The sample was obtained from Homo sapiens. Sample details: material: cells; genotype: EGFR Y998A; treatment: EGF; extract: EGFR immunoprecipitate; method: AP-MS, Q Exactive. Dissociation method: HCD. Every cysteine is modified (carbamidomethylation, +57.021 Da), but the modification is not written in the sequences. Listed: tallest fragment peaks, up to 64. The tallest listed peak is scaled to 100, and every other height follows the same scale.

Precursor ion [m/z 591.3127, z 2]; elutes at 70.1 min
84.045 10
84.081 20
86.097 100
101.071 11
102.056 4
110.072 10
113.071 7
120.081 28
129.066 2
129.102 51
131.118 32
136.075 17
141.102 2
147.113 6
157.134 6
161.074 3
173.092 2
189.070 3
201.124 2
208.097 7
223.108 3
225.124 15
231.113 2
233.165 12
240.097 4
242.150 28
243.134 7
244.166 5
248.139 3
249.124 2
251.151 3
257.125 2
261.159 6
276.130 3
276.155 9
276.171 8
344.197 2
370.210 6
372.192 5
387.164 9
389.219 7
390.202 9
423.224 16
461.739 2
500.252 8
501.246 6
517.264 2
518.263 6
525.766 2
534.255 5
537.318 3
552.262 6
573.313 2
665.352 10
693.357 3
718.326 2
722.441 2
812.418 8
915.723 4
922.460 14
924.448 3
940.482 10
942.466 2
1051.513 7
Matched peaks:
y2: 276.16
y3: 423.22
y4: 552.26
y5: 665.35
y6: 812.42
y7: 940.48
b2: 242.15
b3: 370.21
y4-H2O: 534.26
y7-H2O: 922.46
y7-H2O++: 461.74
y8-NH3: 1051.51
y8-H2O++: 525.77
b2-NH3: 225.12
b4-NH3: 500.25
internal FL-CO: 233.17
internal LE: 243.13
internal QQ: 257.13
internal FL: 261.16
internal FK: 276.17
internal FLE-H2O: 372.19
internal QFL: 389.22
internal FLE: 390.20
internal QFLE: 518.26
Imm-E-H2O: 84.05
Imm-K-NH3: 84.08
Imm-L/I: 86.10
Imm-Q: 101.07
Imm-E: 102.06
Imm-F: 120.08
Best candidate: LQQFLEFKE 0.90
Modifications: none
Formula: C56H84N12O16
Intensity explained: 64%
Backbone bonds with an ion: 6 of 8
Measured neutral mass: 1180.611 Da
Residues whose order the peaks leave open: L1-Q2, K8-E9